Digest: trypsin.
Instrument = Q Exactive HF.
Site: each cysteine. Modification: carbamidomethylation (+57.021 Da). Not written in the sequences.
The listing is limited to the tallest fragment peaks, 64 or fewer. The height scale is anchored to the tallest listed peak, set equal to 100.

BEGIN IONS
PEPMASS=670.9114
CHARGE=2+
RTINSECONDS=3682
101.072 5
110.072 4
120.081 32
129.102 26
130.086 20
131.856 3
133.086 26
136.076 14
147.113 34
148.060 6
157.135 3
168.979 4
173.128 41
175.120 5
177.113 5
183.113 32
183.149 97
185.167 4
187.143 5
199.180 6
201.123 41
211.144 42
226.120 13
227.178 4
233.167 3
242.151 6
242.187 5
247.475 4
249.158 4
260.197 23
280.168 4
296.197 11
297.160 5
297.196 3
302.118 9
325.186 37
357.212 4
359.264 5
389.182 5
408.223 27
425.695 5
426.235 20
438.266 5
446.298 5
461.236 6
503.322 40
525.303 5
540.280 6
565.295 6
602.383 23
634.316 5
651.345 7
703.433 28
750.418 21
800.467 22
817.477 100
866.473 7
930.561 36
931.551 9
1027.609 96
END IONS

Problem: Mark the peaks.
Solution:
- 129.10: y1-H2O
- 130.09: y1-NH3
- 147.11: y1
- 173.13: a2
- 183.11: b2-H2O
- 183.15: internal LP-CO
- 201.12: b2
- 211.14: internal LP
- 242.19: y2-H2O
- 260.20: y2
- 296.20: b3-H2O
- 325.19: internal PLN
- 357.21: internal GSVL
- 359.26: y3
- 426.24: internal PLNT
- 446.30: y4
- 503.32: y5
- 525.30: internal PLNTV
- 602.38: y6
- 703.43: y7
- 817.48: y8
- 930.56: y9
- 1027.61: y10

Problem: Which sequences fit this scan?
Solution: ISLPLNTVGSVLK - 99%

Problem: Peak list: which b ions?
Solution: b2.

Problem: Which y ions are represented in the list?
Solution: y1, y2, y3, y4, y5, y6, y7, y8, y9 and y10.

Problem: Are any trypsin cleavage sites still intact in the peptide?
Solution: None were missed.